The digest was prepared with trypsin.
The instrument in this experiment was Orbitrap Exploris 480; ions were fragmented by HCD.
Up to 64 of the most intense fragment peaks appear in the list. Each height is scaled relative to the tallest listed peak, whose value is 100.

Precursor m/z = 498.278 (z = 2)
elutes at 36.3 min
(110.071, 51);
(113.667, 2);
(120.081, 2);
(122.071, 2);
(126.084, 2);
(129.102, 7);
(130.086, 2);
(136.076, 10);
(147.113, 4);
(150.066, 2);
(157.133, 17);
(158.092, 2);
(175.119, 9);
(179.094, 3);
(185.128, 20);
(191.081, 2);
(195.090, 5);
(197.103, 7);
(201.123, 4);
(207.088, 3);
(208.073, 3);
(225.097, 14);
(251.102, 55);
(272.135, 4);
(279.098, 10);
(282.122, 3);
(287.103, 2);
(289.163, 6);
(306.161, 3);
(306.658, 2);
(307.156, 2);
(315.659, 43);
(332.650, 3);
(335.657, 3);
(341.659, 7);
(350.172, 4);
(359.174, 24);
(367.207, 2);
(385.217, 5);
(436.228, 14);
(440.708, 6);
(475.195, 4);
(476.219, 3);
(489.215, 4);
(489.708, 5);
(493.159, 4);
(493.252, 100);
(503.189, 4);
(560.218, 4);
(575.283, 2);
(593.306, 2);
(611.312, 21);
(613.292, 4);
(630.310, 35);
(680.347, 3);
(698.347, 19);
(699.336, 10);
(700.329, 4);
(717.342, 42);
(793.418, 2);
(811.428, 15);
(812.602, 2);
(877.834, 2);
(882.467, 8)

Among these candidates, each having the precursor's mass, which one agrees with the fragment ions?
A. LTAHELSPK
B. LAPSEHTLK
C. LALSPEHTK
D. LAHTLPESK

C fits best.

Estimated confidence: almost certain, 99%
Fragment assignments: 110.071: immonium H; 129.102: y1-18; 130.086: y1-17; 147.113: y1; 157.133: a2; 185.128: b2; 306.161: y5(2+); 367.207: y3-18; 385.217: y3; 593.306: y5-18; 611.312: y5; 698.347: y6; 793.418: y7-18; 811.428: y7; 882.467: y8
Likely interfering peptide: DYSHGFGGR (2+), giving 175.119: y1; 279.098: b2; 289.163: y3; 436.228: y4; 493.252: y5; 503.189: b4; 630.310: y6; 717.342: y7